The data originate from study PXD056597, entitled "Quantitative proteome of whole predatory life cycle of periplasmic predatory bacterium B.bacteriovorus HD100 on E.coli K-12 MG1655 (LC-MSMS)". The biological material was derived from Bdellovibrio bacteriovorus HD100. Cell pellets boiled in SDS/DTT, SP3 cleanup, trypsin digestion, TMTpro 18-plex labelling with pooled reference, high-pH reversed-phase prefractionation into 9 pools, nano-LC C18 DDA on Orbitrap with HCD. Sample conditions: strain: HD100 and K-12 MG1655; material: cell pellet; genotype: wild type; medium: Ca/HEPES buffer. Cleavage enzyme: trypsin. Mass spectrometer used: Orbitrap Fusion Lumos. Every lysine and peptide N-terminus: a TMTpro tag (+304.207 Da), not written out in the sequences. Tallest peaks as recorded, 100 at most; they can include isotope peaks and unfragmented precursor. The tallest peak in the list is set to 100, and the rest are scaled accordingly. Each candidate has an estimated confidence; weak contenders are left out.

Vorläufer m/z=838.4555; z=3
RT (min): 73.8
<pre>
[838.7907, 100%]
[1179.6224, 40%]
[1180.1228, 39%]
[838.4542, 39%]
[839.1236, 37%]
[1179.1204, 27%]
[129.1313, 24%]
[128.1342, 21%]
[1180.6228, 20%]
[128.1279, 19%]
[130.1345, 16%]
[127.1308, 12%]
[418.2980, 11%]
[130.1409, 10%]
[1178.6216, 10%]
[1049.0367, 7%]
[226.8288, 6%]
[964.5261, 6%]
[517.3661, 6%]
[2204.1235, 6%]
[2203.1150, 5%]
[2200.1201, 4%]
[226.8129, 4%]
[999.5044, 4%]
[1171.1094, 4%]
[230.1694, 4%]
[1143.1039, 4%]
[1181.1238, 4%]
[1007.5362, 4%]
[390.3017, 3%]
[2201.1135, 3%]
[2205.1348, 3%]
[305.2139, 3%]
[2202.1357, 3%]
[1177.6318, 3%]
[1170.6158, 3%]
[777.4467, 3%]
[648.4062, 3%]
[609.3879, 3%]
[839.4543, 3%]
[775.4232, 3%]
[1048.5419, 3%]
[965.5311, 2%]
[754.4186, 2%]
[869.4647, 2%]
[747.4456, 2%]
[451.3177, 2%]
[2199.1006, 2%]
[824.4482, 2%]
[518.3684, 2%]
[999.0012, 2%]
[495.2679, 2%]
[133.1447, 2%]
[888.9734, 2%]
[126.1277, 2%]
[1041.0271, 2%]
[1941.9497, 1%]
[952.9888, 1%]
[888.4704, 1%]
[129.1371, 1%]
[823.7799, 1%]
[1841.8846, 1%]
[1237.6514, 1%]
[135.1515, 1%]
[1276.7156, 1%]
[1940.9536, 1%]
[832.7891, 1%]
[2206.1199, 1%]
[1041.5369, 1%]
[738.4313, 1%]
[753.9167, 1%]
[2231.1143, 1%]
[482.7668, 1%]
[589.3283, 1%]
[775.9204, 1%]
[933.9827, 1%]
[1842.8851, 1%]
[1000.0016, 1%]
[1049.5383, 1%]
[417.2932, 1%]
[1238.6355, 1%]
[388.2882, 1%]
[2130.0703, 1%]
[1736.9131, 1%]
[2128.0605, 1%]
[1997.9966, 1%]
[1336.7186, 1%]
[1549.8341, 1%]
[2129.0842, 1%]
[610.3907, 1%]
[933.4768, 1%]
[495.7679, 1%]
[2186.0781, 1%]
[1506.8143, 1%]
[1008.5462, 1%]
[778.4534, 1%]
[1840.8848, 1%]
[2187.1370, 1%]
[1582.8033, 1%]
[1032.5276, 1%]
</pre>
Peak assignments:
451.3177  y1 +K
609.3879  y3 +GT
738.4313  y4 +E
964.5261  y6 +PE
482.7668  y6 2+
589.3283  y8 2+ +GR
1276.7156  y9 +V
1506.8143  y11 +MV
753.9167  y11 2+
1736.9131  y13 +TE
933.4768  y14 2+ +E
999.0012  y15 2+ +M
1048.5419  y16 2+ +V
418.2980  b1 +L
517.3661  b2 +V
648.4062  b3 +M
777.4467  b4 +E
1007.5362  b6 +TE
1237.6514  b8 +MV
1336.7186  b9 +V
1549.8341  b11 +GR
775.4232  b11 2+
888.4704  b13 2+ +PE
952.9888  b14 2+ +E
390.3017  a1
832.7891  prec-NH3 3+
838.4542  prec 3+
305.2139  intact tag
126.1277  tag reporter
127.1308  tag reporter
128.1279  tag reporter
128.1342  tag reporter
129.1313  tag reporter
129.1371  tag reporter
130.1345  tag reporter
130.1409  tag reporter
133.1447  tag reporter
135.1515  tag reporter
518.3684  b2 iso1
610.3907  y3 iso1
775.9204  b11 2+ iso1
778.4534  b4 iso1
838.7907  prec 3+ iso1
839.1236  prec 3+ iso2
839.4543  prec 3+ iso3
888.9734  b13 2+ iso1
933.9827  y14 2+ iso1
965.5311  y6 iso1
999.5044  y15 2+ iso1
1000.0016  y15 2+ iso2
1008.5462  b6 iso1
1049.0367  y16 2+ iso1
1049.5383  y16 2+ iso2
Call: LVMETEMVVGRPEEGTK
Estimated confidence: secure, 99%
Formula: C96[13C]14H187N23[15N]4O34S2
Mass error: -3.2 ppm
Explained intensity: 62%
Bonds covered: 11 of 16